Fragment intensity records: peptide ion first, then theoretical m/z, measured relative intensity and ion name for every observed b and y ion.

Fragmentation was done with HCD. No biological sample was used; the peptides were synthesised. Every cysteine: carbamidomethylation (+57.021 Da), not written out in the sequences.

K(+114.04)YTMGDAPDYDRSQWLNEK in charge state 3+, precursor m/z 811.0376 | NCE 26
147.113 : 0.020 [y1]
390.198 : 0.030 [y3]
406.208 : 0.060 [b2]
507.256 : 0.040 [b3]
638.297 : 0.020 [b4]
669.826 : 0.020 [y10(2+)]
689.362 : 0.010 [y5]
775.865 : 0.030 [y12(2+)]
810.345 : 0.020 [b6]
811.384 : 1.000 [y13(2+)]
868.897 : 0.010 [y14(2+)]
881.382 : 0.010 [b7]
897.408 : 0.060 [y15(2+)]
962.928 : 0.040 [y16(2+)]
1013.452 : 0.120 [y17(2+)]
1094.984 : 0.010 [y18(2+)]

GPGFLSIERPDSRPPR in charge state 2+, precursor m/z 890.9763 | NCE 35
155.081 : 0.060 [b2]
175.119 : 0.170 [y1]
212.103 : 0.130 [b3]
272.172 : 0.050 [y2]
359.171 : 0.110 [b4]
369.224 : 0.690 [y3]
472.255 : 0.090 [b5]
490.773 : 0.140 [y8(2+)]
525.326 : 0.040 [y4]
555.294 : 0.020 [y9(2+)]
559.287 : 0.050 [b6]
611.836 : 0.020 [y10(2+)]
612.358 : 0.800 [y5]
655.352 : 0.020 [y11(2+)]
672.372 : 0.020 [b7]
706.868 : 0.220 [b13(2+)]
711.894 : 0.020 [y12(2+)]
755.394 : 0.030 [b14(2+)]
785.428 : 0.010 [y13(2+)]
801.414 : 0.060 [b8]
803.920 : 0.360 [b15(2+)]
824.437 : 0.100 [y7]
862.466 : 0.020 [y15(2+)]
957.515 : 0.150 [b9]
980.538 : 0.030 [y8]
1169.595 : 1.000 [b11]
1256.627 : 0.030 [b12]
1412.728 : 0.070 [b13]

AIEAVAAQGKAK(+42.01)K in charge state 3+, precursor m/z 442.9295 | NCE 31
147.113 : 0.150 [y1]
185.128 : 0.640 [b2]
314.171 : 0.160 [b3]
317.218 : 0.170 [y2]
351.219 : 0.120 [y6(2+)]
385.208 : 0.070 [b4]
386.737 : 0.460 [y7(2+)]
388.255 : 0.240 [y3]
422.256 : 1.000 [y8(2+)]
471.790 : 0.550 [y9(2+)]
507.309 : 0.470 [y10(2+)]
516.350 : 0.080 [y4]
555.314 : 0.080 [b6]
571.830 : 0.580 [y11(2+)]
573.372 : 0.720 [y5]
626.351 : 0.110 [b7]
628.372 : 0.020 [y12(2+)]
701.430 : 0.340 [y6]
772.468 : 0.670 [y7]
843.505 : 0.860 [y8]
942.573 : 0.110 [y9]
1013.610 : 0.020 [y10]

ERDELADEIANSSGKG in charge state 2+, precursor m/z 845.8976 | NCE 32
204.134 : 0.450 [y2]
261.156 : 0.490 [y3]
348.188 : 0.360 [y4]
401.178 : 0.150 [b3]
435.220 : 0.430 [y5]
530.221 : 0.180 [b4]
549.263 : 0.360 [y6]
620.300 : 0.400 [y7]
643.305 : 0.190 [b5]
672.307 : 0.100 [b12(2+)]
714.342 : 0.200 [b6]
733.384 : 0.160 [y8]
781.376 : 0.210 [y15(2+)]
829.369 : 0.870 [b7]
862.427 : 0.270 [y9]
958.411 : 1.000 [b8]
977.453 : 0.090 [y10]
1048.491 : 0.190 [y11]
1071.495 : 0.630 [b9]
1142.532 : 0.710 [b10]
1256.575 : 0.390 [b11]
1343.607 : 0.280 [b12]
1430.639 : 0.220 [b13]
1487.661 : 0.400 [b14]